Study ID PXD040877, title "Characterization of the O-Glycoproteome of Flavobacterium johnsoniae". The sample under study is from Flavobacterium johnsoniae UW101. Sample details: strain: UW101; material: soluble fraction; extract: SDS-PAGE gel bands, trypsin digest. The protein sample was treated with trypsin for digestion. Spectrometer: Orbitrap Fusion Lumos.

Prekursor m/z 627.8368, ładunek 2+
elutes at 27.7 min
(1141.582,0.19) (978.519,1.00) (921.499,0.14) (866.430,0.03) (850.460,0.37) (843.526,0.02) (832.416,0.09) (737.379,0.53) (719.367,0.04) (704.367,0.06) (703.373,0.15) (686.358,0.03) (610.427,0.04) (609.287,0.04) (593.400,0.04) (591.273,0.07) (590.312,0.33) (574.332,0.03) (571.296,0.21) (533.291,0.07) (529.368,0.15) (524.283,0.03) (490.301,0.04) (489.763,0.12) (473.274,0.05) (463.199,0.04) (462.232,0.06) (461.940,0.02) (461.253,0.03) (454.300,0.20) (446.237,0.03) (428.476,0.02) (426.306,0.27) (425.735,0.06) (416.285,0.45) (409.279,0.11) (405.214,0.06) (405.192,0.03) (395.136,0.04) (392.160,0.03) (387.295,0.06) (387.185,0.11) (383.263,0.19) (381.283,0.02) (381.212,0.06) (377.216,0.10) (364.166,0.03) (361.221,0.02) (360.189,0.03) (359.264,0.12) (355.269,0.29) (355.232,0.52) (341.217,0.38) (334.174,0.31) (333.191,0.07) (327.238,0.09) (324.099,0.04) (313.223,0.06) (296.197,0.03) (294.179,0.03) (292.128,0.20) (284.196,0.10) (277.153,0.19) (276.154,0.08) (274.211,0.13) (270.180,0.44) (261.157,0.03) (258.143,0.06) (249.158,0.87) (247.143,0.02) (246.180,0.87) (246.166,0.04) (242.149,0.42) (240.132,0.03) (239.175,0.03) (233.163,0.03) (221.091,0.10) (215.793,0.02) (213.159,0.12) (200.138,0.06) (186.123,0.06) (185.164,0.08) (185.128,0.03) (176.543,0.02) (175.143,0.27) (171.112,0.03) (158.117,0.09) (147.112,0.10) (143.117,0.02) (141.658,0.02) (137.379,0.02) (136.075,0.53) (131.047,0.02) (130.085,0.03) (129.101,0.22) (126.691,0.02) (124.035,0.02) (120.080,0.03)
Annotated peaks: y1 +K at 147.112 | y2 +E at 276.154 | y3 +E at 405.192 | y4 +K at 533.291 | y5 +G at 590.312 | y6 +F at 737.379 | y7 +L at 850.460 | y7(2+) at 425.735 | y8 +A at 921.499 | y8(2+) at 461.253 | y9 +G at 978.519 | y9(2+) at 489.763 | y10 +Y at 1141.582 | y10(2+) at 571.296 | b2 +LY at 277.153 | b3 +G at 334.174 | b4 +A at 405.214 | y1-H2O at 129.101 | y1-NH3 at 130.085 | y2-H2O at 258.143 | y3-H2O at 387.185 | y6-H2O at 719.367 | y6-H2O(2+) at 360.189 | b7-H2O at 704.367 | a2 at 249.158 | a4 at 377.216 | int(AL) at 185.128 | int(GK) at 186.123 | int(YG) at 221.091 | int(LF-CO) at 233.163 | int(GAL) at 242.149 | int(LF) at 261.157 | int(YGA) at 292.128 | int(FGK) at 333.191 | int(FGKE) at 462.232 | imm(F) at 120.080 | imm(Y) at 136.075
Peptide: LYGALFGKEEK
Confidence: 99%
PTMs: none
Calculated mass: 1253.6656 Da
Source protein: Periplasmic binding protein (Fjoh_0083, A5FNV3)
Precursor neutral mass: 1253.659 Da
Order not shown by the fragments: none